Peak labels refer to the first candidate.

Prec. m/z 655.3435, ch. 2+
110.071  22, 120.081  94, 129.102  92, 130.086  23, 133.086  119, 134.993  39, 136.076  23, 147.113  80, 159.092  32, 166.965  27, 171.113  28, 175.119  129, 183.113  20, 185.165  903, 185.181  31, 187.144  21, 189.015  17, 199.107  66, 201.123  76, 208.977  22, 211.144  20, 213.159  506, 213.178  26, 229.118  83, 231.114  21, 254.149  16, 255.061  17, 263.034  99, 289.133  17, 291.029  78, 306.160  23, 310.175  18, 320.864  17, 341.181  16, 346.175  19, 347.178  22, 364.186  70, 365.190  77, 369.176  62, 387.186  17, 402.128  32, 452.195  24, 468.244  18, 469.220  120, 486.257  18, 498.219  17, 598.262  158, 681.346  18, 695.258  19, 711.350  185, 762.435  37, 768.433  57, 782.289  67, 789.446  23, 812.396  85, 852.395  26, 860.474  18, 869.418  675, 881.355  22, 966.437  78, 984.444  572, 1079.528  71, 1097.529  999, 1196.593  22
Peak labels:
175.119  y1 +R
306.160  y2 +M
469.220  y3 +Y
598.262  y4 +E
711.350  y5 +I
812.396  y6 +T
869.418  y7 +G
984.444  y8 +D
1097.529  y9 +L
1196.593  y10 +V
213.159  b2 +LV
289.133  y2-NH3
452.195  y3-NH3
852.395  y7-NH3
966.437  y8-H2O
185.165  a2
201.123  internal LD-CO
229.118  internal LD
387.186  internal LDGT
136.076  imm. Y
Best candidate: LVLDGTIEYMR (confidence 0.99)
Modifications: none; Calculated mass: 1308.6748 Da; Mass error: -1.8 ppm; Matched intensity: 73%; Backbone bonds with an ion: 10 of 10; Source protein: U6 snRNA-associated Sm-like protein LSm7 (LSM7, Q9UK45); Taxon: Homo sapiens; Precursor neutral mass: 1308.672 Da; Stretches of unproven order: none

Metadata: The sample is from Homo sapiens. Fragmentation technique: HCD.